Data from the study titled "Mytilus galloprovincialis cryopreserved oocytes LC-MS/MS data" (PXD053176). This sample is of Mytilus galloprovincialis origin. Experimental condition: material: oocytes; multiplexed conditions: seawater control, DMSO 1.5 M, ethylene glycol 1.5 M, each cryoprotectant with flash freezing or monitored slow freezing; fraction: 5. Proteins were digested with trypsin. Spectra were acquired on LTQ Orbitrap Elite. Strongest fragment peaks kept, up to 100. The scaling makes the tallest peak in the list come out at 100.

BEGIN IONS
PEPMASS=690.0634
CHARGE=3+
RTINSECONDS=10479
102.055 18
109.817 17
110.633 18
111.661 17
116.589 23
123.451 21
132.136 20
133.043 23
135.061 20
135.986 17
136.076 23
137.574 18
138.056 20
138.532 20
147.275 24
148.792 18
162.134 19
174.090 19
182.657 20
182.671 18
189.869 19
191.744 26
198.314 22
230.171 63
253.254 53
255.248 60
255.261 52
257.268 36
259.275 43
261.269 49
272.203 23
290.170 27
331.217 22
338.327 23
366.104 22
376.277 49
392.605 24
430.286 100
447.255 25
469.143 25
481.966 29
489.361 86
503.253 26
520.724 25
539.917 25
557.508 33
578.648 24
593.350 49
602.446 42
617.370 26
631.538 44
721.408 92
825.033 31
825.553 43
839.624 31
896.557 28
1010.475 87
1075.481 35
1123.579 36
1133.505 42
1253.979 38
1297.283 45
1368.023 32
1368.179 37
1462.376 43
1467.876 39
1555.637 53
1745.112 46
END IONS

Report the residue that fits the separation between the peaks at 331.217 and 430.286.
The residue matching the gap of 99.069 is valine (V), residue mass 99.068.

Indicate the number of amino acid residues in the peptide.
13 residues long.

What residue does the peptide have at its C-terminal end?
Residue: lysine (K).

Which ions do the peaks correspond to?
Imm-E at 102.06, Imm-C(cam) at 133.04, Imm-Y at 136.08, whole tag at 230.17, b1 at 331.22, y1 at 376.28, b2 at 430.29, y2 at 489.36, b3 at 593.35, y3 at 602.45, b4 at 721.41, b6 at 1010.48, b7 at 1123.58

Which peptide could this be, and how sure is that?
{"(tmt)-TVYQC(cam)EITELLLK(tmt)": "99%"}

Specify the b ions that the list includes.
b1, b2, b3, b4, b6 and b7.